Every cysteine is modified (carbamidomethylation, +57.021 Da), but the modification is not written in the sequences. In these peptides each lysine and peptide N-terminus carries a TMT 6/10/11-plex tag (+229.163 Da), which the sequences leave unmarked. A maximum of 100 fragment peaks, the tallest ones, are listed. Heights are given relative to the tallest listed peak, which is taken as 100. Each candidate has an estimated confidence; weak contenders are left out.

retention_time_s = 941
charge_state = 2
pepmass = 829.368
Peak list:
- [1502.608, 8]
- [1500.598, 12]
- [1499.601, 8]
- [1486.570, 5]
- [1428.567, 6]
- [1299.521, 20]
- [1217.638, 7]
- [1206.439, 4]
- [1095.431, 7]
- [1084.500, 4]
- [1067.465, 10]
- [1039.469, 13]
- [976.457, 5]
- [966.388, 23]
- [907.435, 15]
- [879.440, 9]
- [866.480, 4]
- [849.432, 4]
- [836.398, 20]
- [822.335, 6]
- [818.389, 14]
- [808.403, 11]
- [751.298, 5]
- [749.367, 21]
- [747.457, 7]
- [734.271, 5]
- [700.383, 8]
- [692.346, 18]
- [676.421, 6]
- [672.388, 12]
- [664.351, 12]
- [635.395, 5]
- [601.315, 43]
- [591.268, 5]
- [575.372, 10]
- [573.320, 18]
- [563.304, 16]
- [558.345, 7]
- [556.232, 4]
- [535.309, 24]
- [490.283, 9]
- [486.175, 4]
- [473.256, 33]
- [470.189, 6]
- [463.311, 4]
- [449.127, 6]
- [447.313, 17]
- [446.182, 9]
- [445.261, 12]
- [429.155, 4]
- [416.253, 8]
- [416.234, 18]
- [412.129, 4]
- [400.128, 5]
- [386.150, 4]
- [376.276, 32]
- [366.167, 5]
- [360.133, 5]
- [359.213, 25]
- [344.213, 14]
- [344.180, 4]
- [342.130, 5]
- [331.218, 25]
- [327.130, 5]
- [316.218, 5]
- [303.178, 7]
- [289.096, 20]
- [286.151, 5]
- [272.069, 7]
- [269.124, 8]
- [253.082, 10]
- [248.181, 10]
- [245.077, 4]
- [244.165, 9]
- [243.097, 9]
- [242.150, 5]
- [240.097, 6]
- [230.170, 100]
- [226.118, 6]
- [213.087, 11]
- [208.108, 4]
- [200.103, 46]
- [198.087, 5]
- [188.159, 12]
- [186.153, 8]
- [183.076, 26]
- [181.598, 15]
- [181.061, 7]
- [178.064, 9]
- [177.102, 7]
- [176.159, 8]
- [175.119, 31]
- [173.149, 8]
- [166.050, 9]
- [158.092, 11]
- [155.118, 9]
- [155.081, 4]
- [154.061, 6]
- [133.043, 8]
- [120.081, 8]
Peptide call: EGFEGSACQCQR
Match confidence: very high
Formula: C63[13C]4H105N20[15N]O24S2
Calculated mass: 1656.7187 Da
Intensity explained: 44%
Backbone bonds with an ion: 10 of 11
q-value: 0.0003
Organism: Rattus norvegicus
Order not fixed by the main ion series: Q9-C10
Peak assignments: 175.119 y(1); 303.178 y(2); 591.268 y(4); 751.298 y(5); 822.335 y(6); 966.388 y(8); 1095.431 y(9); 1299.521 y(11); 359.213 b(1); 416.234 b(2); 563.304 b(3); 692.346 b(4); 749.367 b(5); 836.398 b(6); 907.435 b(7); 1067.465 b(8); 158.092 y(1)-17; 286.151 y(2)-17; 446.182 y(3)-17; 734.271 y(5)-17; 818.389 b(6)-18; 331.218 a(1); 535.309 a(3); 664.351 a(4); 808.403 a(6); 879.440 a(7); 1039.469 a(8); 360.133 ACQ internal; 449.127 CQC internal; 120.081 imm. F; 133.043 imm. C(cam); 230.170 tag ion

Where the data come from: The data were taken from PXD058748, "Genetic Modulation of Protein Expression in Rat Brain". Species of origin: Rattus norvegicus. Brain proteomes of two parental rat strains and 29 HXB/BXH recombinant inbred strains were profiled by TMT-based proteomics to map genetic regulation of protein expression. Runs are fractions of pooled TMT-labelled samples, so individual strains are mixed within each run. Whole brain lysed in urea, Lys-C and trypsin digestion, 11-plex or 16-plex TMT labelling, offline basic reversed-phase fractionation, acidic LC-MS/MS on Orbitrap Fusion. Conditions of this sample: material: whole brain. enzyme=trypsin. Spectra from Orbitrap Fusion, fragmentation method HCD.